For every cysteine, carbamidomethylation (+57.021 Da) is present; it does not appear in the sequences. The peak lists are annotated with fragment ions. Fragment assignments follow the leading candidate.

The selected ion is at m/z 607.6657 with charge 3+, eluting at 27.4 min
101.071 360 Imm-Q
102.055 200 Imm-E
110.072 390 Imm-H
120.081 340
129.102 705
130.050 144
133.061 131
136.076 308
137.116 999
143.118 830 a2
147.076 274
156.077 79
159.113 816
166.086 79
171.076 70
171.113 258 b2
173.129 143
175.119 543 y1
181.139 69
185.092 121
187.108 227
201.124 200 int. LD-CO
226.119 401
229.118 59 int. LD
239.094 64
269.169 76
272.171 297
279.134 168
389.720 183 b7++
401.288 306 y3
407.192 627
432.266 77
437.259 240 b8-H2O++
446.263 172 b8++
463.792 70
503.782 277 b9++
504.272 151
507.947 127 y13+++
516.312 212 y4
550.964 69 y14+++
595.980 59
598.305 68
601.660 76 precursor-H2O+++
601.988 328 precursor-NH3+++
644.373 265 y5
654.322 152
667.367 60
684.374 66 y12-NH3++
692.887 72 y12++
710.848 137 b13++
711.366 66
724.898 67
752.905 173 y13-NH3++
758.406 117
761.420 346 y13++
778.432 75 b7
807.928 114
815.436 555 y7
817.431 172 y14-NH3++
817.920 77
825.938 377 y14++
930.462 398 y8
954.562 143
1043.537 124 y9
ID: GLEHRGKLDGNQDLIR
Conf.: 0.99
Not ruled out: n/a
PTMs: none
Calculated monoisotopic mass: 1819.9653 Da
Mass error: +5.5 ppm
Bond coverage: 10 of 15
Source protein: Isocitrate dehydrogenase [NADP], mitochondrial (IDH2, P48735)
Protein positions: 378-393
Organism: Homo sapiens
Residues whose order the peaks leave open: G1-L2, R5-K7, G10-N11

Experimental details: The sample is from Homo sapiens. Sample conditions: strain: MCF-7; material: cell lysate; method: SILAC, Q Exactive; silac pair: MCF-7 vs MCF-7 control. Proteins were cut into peptides with trypsin. Fragmentation technique: HCD.